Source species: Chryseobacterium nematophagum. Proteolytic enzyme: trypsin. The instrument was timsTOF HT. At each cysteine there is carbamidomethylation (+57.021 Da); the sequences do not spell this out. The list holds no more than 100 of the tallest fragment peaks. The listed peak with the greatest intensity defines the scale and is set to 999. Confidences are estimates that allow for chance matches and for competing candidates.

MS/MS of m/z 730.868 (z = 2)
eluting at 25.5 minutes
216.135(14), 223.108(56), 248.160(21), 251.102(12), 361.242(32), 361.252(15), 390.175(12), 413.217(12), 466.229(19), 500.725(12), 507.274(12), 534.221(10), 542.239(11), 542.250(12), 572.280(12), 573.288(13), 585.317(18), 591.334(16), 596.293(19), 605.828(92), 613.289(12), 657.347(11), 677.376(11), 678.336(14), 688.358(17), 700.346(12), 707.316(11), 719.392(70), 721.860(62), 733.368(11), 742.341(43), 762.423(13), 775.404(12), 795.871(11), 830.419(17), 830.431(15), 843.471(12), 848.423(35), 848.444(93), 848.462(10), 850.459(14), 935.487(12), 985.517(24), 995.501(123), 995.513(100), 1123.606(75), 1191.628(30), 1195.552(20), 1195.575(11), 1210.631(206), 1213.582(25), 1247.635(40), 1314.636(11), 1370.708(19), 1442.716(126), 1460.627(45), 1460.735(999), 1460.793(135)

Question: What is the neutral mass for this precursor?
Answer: Applying (m/z − 1.00728) × 2 yields 1459.721 Da.

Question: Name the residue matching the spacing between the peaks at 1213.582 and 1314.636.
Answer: The match is threonine (T): gap 101.054, residue mass 101.048.

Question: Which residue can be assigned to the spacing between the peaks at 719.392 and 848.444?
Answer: It works out to 129.052, which fits glutamate (E) (residue mass 129.043).

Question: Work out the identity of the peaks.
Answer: 223.108 = a(2); 248.160 = y(2); 251.102 = b(2); 361.242 = y(3); 466.229 = b(4); 534.221 = int FEQE; 542.239 = b(9)-NH3++; 591.334 = y(5); 605.828 = y(10)++; 613.289 = b(5); 678.336 = y(11)-H2O++; 719.392 = y(6); 721.860 = prec-H2O++; 742.341 = b(6); 830.431 = y(7)-H2O; 848.444 = y(7); 995.501 = y(8); 1123.606 = y(9); 1195.552 = b(10)-H2O; 1210.631 = y(10); 1213.582 = b(10); 1314.636 = b(11); 1460.735 = prec

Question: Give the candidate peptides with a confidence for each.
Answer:
* SYSKFEQETLTK (0.99)

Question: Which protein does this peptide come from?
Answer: LemA family protein (D1632_05075, A0A3M7LE24), residues 68 to 79 (other genes whose proteins hold it: 1).